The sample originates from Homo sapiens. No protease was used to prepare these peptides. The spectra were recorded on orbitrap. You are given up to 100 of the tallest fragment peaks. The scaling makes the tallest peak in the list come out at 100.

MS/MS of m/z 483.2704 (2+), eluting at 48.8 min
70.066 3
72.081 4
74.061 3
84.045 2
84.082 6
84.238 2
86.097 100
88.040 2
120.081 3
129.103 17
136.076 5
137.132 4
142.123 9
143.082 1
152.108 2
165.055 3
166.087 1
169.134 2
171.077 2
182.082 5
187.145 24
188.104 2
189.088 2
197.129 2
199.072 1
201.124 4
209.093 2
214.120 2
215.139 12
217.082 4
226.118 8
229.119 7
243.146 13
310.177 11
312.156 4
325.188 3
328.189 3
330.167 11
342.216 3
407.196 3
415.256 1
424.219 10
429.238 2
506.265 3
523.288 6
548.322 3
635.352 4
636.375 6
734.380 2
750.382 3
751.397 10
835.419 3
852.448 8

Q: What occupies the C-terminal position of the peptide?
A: Residue: tyrosine (Y).

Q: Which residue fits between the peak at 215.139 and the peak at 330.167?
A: The separation is 115.028, consistent with aspartate (D) at residue mass 115.027.

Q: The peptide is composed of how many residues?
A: Peptide length = 8 residues.

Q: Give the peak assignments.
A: 182.082 -> y1 +Y | 310.177 -> y2 +K | 424.219 -> y3 +N | 523.288 -> y4 +V | 636.375 -> y5 +I | 751.397 -> y6 +D | 852.448 -> y7 +T | 215.139 -> b2 +IT | 330.167 -> b3 +D | 407.196 -> y3-NH3 | 506.265 -> y4-NH3 | 734.380 -> y6-NH3 | 835.419 -> y7-NH3 | 197.129 -> b2-H2O | 312.156 -> b3-H2O | 187.145 -> a2 | 189.088 -> int. TD-CO | 199.072 -> int. TD-H2O | 201.124 -> int. DI-CO | 214.120 -> int. VN | 217.082 -> int. TD | 229.119 -> int. DI | 243.146 -> int. NK | 328.189 -> int. DIV | 342.216 -> int. VNK | 429.238 -> int. TDIV | 72.081 -> Imm-V | 74.061 -> Imm-T | 84.082 -> Imm-K-NH3 | 86.097 -> Imm-L/I | 88.040 -> Imm-D | 136.076 -> Imm-Y

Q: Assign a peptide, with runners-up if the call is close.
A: {"ITDIVNKY": "99%"}

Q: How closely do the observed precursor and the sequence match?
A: With a calculated m/z of 483.2687, the error comes to +3.4 ppm.

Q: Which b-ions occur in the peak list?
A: b2 and b3.

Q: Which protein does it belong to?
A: Ral GTPase-activating protein subunit beta (RALGAPB, Q86X10), residues 1463 to 1470.